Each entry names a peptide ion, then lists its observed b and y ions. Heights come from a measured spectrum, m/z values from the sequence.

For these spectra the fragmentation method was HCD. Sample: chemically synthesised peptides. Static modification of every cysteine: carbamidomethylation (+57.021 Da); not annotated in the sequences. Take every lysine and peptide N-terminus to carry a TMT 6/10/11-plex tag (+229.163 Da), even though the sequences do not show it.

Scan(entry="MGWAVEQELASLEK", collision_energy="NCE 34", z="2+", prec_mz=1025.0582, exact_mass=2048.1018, peak_mz=[361.211,376.276,418.232,505.318,604.311,618.402,675.349,705.434,774.417,776.472,889.556,903.460,1018.598,1031.518,1146.657,1160.561,1273.645,1275.699,1344.682,1374.768,1431.714,1445.805,1544.798,1631.884,1673.841,1688.906], i=[60,100,43,55,82,31,98,71,75,58,45,64,29,28,35,53,37,46,33,29,15,33,6,6,10,16], annotation=["b(1)","y(1)","b(2)","y(2)","b(3)","y(3)","b(4)","y(4)","b(5)","y(5)","y(6)","b(6)","y(7)","b(7)","y(8)","b(8)","b(9)","y(9)","b(10)","y(10)","b(11)","y(11)","b(12)","y(12)","b(13)","y(13)"])

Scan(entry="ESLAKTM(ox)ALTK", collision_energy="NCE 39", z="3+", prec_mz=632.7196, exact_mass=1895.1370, peak_mz=[359.213,376.276,446.245,477.323,494.316,544.839,559.329,590.407,618.357,630.366,653.876,661.445,710.418,760.942,769.473,808.480,909.528,1520.876], i=[79,100,47,75,60,55,44,48,20,67,7,61,12,9,8,12,9,13], annotation=["b(1)","y(1)","b(2)","y(2)","b(5)++","b(6)++","b(3)","y(3)","b(7)++","b(4)","b(8)++","y(4)","b(9)++","b(10)++","y(10)++","y(5)","y(6)","b(10)"])

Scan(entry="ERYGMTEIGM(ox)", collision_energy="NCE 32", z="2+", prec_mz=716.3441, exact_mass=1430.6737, peak_mz=[166.053,223.075,336.159,359.213,433.723,484.247,515.314,548.768,605.310,633.821,678.377,735.399,866.439,967.487,1073.475,1096.529,1209.614,1266.635], i=[14,21,4,5,2,8,3,100,44,40,1,1,4,4,1,48,15,7], annotation=["y(1)","y(2)","y(3)","b(1)","b(5)++","b(6)++","b(2)","b(7)++","b(8)++","b(9)++","b(3)","b(4)","b(5)","b(6)","y(9)","b(7)","b(8)","b(9)"])

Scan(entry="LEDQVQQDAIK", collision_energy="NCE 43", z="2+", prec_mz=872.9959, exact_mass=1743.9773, peak_mz=[343.254,376.276,472.297,489.360,560.397,587.324,675.424,715.382,803.482,814.451,931.541,942.509,1030.609,1070.568,1185.595,1256.632], i=[46,76,29,15,33,100,7,44,4,15,4,9,1,3,9,2], annotation=["b(1)","y(1)","b(2)","y(2)","y(3)","b(3)","y(4)","b(4)","y(5)","b(5)","y(6)","b(6)","y(7)","b(7)","b(8)","b(9)"])

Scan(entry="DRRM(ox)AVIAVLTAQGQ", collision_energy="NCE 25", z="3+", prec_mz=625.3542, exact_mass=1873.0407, peak_mz=[147.076,204.098,332.156,345.197,403.194,504.241,579.834,617.325,629.369,685.911,736.434,765.433,771.953,835.982,864.493], i=[36,59,14,3,5,3,3,2,24,32,37,2,59,100,40], annotation=["y(1)","y(2)","y(3)","b(1)","y(4)","y(5)","b(8)++","y(6)","b(9)++","b(10)++","b(11)++","y(14)++","b(12)++","b(13)++","b(14)++"])

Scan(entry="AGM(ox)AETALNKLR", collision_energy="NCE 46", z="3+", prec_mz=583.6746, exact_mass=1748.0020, peak_mz=[175.119,288.203,301.207,323.234,358.229,380.256,472.316,505.264,522.840,576.301,587.361,622.880,645.461,705.344,759.504,872.588,943.625,1044.673,1173.715,1244.752], i=[100,16,41,9,46,8,60,24,28,15,19,46,8,9,28,31,28,41,20,20], annotation=["y(1)","y(2)","b(1)","y(3)++","b(2)","y(4)++","y(6)++","b(3)","y(7)++","b(4)","y(8)++","y(9)++","y(3)","b(5)","y(4)","y(5)","y(6)","y(7)","y(8)","y(9)"])

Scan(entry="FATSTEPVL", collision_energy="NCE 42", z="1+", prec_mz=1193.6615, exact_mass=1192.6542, peak_mz=[231.170,328.223,377.239,448.276,549.323,636.355,737.403,866.446], i=[5,2,100,73,47,35,11,4], annotation=["y(2)","y(3)","b(1)","b(2)","b(3)","b(4)","b(5)","b(6)"])

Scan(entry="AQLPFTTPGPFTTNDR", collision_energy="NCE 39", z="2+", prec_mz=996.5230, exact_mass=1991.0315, peak_mz=[175.119,290.146,301.207,404.189,429.266,505.237,542.350,606.284,639.403,786.471,850.405,887.519,907.427,988.567,1004.480,1105.527,1142.641,1206.575,1353.643,1450.696,1563.780,1691.839], i=[22,3,36,2,100,3,43,3,2,5,3,8,2,7,22,6,2,4,4,33,3,1], annotation=["y(1)","y(2)","b(1)","y(3)","b(2)","y(4)","b(3)","y(5)","b(4)","b(5)","y(7)","b(6)","y(8)","b(7)","y(9)","y(10)","b(9)","y(11)","y(12)","y(13)","y(14)","y(15)"])

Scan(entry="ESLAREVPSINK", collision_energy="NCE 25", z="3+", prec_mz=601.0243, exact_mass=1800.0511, peak_mz=[359.213,376.276,393.737,394.247,446.245,458.258,490.319,507.793,508.303,556.319,586.353,599.835,603.403,630.366,656.377,690.435,713.399,721.930,786.467,787.488,886.556,1014.578,1015.599], i=[21,20,24,64,8,35,24,48,21,8,27,18,8,12,15,12,14,41,42,100,15,9,15], annotation=["b(1)","y(1)","b(5)++","y(5)++","b(2)","b(6)++","y(2)","b(7)++","y(7)++","b(8)++","y(8)++","b(9)++","y(3)","b(4)","b(10)++","y(4)","b(11)++","y(11)++","b(5)","y(5)","y(6)","b(7)","y(7)"])

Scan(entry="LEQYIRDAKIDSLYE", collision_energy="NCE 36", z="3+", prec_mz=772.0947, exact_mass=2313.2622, peak_mz=[148.060,311.124,343.254,472.297,516.806,574.319,600.355,763.419,788.467,857.964,876.503,902.522,921.994,946.038,986.515,1002.580,1167.646], i=[27,82,36,55,27,100,64,64,27,9,18,45,36,18,27,18,18], annotation=["y(1)","y(2)","b(1)","b(2)","b(6)++","b(7)++","b(3)","b(4)","b(9)++","y(12)++","b(5)","b(11)++","y(13)++","b(12)++","y(14)++","b(13)++","y(8)"])